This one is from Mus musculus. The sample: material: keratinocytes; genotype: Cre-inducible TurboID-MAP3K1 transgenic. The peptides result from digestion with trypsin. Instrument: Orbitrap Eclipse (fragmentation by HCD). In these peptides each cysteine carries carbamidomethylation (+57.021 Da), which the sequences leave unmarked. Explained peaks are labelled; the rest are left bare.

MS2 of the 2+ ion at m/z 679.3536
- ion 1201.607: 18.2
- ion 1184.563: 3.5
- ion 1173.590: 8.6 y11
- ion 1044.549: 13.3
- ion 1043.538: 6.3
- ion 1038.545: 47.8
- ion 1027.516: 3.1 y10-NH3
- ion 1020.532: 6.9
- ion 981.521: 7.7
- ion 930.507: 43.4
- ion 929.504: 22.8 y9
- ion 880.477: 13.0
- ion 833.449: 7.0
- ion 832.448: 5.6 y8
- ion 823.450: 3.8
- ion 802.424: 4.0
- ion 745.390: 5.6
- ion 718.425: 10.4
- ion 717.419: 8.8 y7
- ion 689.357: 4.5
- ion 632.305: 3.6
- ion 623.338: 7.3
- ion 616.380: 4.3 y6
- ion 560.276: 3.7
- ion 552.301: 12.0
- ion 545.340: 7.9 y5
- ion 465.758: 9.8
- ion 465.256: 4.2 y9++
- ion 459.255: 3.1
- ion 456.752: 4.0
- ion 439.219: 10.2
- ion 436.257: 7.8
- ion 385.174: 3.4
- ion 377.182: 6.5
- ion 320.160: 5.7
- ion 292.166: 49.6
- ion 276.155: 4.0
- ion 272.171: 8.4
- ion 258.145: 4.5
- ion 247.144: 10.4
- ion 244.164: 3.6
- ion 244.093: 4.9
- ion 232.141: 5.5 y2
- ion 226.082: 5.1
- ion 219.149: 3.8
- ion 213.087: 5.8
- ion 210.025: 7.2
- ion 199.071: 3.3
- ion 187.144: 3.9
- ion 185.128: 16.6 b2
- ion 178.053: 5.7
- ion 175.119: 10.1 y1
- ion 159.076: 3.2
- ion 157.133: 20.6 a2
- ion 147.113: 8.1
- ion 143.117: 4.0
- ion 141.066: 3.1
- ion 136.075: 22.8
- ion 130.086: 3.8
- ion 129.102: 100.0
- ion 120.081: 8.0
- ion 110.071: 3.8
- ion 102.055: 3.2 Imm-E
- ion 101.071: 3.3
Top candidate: ALEN(deam)PDTASLLGR (almost certain)
Modifications: deamidation on N4; Molecular formula: C57H96N16O22; Precursor mass error: +3.0 ppm; Intensity explained: 18%; Backbone bonds with an ion: 8 of 12; Taxon: Mus musculus; Order not fixed by the main ion series: A1-L2, E3-N4, S9-L11